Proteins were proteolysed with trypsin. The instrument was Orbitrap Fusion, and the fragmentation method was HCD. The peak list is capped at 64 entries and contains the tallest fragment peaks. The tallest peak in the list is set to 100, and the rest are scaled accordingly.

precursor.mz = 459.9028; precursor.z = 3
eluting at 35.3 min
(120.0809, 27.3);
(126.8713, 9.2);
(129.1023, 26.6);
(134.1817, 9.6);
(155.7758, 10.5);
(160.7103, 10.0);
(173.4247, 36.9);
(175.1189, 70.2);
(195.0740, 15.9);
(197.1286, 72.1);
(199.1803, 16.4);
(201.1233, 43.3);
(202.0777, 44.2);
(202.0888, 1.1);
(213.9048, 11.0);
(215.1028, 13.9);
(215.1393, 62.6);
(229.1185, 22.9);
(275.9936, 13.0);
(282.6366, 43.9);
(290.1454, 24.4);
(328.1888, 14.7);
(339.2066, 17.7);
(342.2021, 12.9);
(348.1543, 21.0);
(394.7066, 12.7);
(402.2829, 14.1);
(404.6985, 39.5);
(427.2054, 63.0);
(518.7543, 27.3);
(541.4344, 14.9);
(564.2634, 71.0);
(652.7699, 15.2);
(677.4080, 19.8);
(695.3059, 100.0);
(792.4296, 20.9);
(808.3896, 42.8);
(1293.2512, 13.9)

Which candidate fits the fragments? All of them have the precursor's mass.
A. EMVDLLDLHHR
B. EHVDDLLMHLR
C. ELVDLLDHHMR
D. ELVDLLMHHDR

ELVDLLMHHDR, choice D. In terms of matched b and y ions, the counts are 1 for A, 1 for B, 7 for C and 11 for D.

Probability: 99%
Explained peaks: y_1 at 175.1189, y_2 at 290.1454, y_3 at 427.2054, y_4 at 564.2634, y_4 2+ at 282.6366, y_5 at 695.3059, y_5 2+ at 348.1543, y_6 at 808.3896, y_6 2+ at 404.6985, y_8 2+ at 518.7543, b_3 at 342.2021, a_2 at 215.1393, internal DL-CO at 201.1233, internal VD at 215.1028, internal DL at 229.1185, internal LVD at 328.1888